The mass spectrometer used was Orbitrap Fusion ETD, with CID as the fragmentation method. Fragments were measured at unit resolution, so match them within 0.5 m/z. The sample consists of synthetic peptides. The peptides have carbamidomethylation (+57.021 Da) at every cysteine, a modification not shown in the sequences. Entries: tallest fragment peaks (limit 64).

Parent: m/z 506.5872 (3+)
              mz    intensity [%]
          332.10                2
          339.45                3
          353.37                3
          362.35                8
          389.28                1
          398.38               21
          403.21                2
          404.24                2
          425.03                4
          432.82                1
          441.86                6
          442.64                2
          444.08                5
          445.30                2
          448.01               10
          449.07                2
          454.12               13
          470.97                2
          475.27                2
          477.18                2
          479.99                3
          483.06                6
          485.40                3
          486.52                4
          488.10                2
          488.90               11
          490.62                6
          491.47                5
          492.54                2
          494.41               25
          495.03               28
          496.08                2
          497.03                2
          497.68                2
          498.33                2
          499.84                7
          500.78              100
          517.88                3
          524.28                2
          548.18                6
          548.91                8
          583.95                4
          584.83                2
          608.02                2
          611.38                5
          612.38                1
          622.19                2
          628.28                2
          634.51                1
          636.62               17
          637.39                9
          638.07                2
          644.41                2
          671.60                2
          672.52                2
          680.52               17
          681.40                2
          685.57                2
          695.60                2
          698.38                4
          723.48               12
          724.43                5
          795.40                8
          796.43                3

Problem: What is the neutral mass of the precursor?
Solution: M = (m/z − 1.00728) × 3 = 1516.740 Da.

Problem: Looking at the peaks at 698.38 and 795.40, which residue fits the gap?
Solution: A gap of 97.02 fits proline (P), residue mass 97.05.

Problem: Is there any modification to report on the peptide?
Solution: No, none to report.

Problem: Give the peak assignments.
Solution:
y_7^2	398.38
y_12^3 or b_9^2	454.12
b_10-18^2	488.90
parent-18^3	500.78
y_4	524.28
y_5	611.38
y_5+i	612.38
b_6 or y_11^2	636.62
y_12^2	680.52
y_6	698.38
b_7	723.48
b_7+i	724.43
y_7	795.40
y_7+i	796.43

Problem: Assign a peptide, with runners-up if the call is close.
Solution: ASSPRHSPSSSYVR - 99%

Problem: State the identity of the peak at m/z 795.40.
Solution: m/z 795.40 is labelled y_7, which refers to the last 7 residues (PSSSYVR), charge 1+.